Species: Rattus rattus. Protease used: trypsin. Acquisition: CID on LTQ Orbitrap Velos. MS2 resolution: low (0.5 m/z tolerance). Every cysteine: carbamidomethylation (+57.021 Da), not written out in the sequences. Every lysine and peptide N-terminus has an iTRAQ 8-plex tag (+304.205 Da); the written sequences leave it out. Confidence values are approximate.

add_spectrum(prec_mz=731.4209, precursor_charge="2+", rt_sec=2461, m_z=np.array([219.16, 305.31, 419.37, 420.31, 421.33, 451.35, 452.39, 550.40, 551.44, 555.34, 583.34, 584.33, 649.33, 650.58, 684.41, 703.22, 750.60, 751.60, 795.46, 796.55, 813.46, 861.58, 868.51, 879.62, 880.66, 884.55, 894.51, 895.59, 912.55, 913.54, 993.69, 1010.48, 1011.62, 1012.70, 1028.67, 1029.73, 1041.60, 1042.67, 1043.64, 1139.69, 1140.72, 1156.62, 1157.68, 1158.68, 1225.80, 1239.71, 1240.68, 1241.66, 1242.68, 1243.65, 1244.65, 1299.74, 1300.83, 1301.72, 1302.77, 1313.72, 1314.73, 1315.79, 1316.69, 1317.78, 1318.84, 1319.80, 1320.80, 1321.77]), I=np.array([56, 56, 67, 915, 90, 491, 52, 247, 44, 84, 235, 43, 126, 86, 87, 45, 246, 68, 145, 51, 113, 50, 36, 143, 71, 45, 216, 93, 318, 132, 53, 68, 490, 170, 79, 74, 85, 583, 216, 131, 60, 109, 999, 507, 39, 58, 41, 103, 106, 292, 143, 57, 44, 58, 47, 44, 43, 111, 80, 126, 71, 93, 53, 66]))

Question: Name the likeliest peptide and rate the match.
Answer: DYETVVK [0.99]

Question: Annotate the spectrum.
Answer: 420.31 (b1), 1042.67 (y6), 451.35 (y1), 1011.62 (b6), 912.55 (b5), 550.40 (y2), 750.60 (y4), 583.34 (b2), 1043.64 (y6 M+1), 894.51 (b5-H2O), 1012.70 (b6 M+1), 795.46 (b4-H2O), 879.62 (y5), 913.54 (b5 M+1), 813.46 (b4), 895.59 (b5-H2O M+1), 421.33 (b1 M+1), 684.41 (a3), 555.34 (a2), 880.66 (y5 M+1), 751.60 (y4 M+1), 993.69 (b6-H2O), 452.39 (y1 M+1), 796.55 (b4-H2O M+1), 861.58 (y5-H2O), 884.55 (a5), 551.44 (y2 M+1), 584.33 (b2 M+1)

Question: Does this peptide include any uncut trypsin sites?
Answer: No missed sites.

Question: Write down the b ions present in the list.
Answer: b1, b2, b4, b5 and b6.

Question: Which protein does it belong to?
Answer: Serine/threonine-protein phosphatase 5 (Ppp5c, P53042, Rattus norvegicus), residues 118 to 124; number of other genes with the same peptide: 1.

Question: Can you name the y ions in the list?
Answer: y1, y2, y4, y5 and y6.